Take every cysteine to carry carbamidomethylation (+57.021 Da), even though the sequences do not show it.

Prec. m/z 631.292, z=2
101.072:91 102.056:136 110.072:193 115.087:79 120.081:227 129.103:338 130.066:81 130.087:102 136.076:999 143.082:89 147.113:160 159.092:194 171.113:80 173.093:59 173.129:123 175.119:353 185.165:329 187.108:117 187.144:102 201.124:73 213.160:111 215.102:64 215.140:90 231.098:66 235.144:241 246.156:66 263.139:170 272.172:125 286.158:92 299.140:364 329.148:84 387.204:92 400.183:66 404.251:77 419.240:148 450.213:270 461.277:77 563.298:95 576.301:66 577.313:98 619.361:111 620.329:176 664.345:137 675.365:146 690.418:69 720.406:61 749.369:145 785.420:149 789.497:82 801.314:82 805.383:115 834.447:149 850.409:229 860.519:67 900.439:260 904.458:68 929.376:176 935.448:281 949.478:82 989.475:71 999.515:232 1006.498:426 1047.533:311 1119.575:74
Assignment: YYWEATDSVK (0.99)
PTMs: none
Chemical formula: C59H80N12O19
Cleavages seen: 5 of 9
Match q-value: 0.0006
Protein match: Dynein heavy chain, putative (Tb07.29K4.310, Q57VT8)
Location: 1339-1348
Taxon: Trypanosoma brucei
Measured neutral mass: 1260.569 Da
Fragment annotation: 102.056 is E immonium, 129.103 is y(1)-H2O+, 130.087 is y(1)-NH3+, 136.076 is Y immonium, 147.113 is y(1)+, 159.092 is W immonium, 299.140 is a(2)+, 620.329 is y(6)+, 749.369 is y(7)+, 929.376 is b(7)+, 935.448 is y(8)+

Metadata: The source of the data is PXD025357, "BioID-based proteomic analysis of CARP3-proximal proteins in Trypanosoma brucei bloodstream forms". The biological source of the sample is Trypanosoma brucei. Protease: trypsin. Measurements were performed with Q Exactive as the instrument. Note that fragments of known charge are reported as if singly charged.